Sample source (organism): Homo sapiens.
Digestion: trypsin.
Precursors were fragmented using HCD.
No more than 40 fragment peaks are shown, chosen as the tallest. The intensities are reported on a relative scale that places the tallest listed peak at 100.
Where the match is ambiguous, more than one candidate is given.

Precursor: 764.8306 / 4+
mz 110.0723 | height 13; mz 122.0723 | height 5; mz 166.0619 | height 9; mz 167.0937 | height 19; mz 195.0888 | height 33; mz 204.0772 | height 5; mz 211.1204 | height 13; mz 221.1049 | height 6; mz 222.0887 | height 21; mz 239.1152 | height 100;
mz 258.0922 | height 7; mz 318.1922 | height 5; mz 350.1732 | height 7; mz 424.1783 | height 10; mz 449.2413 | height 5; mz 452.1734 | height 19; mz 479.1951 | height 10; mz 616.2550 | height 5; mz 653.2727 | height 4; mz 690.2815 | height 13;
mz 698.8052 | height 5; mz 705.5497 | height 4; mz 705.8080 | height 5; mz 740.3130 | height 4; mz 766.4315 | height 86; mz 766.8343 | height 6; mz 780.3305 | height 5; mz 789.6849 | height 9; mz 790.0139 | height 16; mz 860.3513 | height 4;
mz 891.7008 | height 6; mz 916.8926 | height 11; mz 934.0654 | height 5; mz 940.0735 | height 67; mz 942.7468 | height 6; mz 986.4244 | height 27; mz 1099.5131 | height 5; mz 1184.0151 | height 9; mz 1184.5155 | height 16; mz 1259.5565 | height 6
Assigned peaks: 479.1951 is y4; 616.2550 is y5; 986.4244 is y8; 1099.5131 is y9; 1259.5565 is y10; 698.8052 is y11(2+); 1184.0151 is y20(2+); 789.6849 is y20(3+); 940.0735 is y24(3+); 239.1152 is b2; 690.2815 is b6; 653.2727 is b17(3+); 221.1049 is b2-H2O; 211.1204 is a2; 167.0937 is int GH-CO; 195.0888 is int GH; 258.0922 is int PC(+57.02); 452.1734 is int HPC(+57.02)G; 110.0723 is Imm-H; 790.0139 is y20(3+)+i; 1184.5155 is y20(2+)+i
Hits:
- THPC(+57.02)GHPC(+57.02)GGVKNEEHC(+57.02)LPC(+57.02)LHGC(+57.02)DK: 0.90
Mods: carbamidomethylation on C4, carbamidomethylation on C8, carbamidomethylation on C17, carbamidomethylation on C20 and carbamidomethylation on C24
Formula: C123H190N42O40S5
Calculated mass: 3055.2728 Da
Matched intensity: 66%
Cleavages seen: 8 of 25
Source protein: E3 ubiquitin-protein ligase MYCBP2 (MYCBP2, O75592)
Location: 4390-4415
Organism: Homo sapiens
Measured neutral mass: 3055.293 Da